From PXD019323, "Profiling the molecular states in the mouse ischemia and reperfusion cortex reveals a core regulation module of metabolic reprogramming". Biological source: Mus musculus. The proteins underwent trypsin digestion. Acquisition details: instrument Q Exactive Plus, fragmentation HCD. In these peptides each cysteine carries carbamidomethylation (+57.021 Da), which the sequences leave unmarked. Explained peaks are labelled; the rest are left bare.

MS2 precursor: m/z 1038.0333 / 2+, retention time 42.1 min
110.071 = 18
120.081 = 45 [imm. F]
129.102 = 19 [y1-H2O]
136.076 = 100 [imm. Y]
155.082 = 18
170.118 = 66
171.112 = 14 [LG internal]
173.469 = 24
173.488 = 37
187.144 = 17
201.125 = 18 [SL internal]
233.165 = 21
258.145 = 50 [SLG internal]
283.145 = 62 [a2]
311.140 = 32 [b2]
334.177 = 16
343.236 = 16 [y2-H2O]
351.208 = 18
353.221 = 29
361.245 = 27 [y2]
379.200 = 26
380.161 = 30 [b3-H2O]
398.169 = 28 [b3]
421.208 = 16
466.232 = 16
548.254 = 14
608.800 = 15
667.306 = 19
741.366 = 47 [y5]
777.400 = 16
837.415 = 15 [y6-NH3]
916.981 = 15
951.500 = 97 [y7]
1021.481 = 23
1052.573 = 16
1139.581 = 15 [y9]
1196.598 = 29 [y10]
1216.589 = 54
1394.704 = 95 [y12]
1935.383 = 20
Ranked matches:
1. YFSLGLPTGSTPLGCYK[hydroxyisobutyryl]K (35%)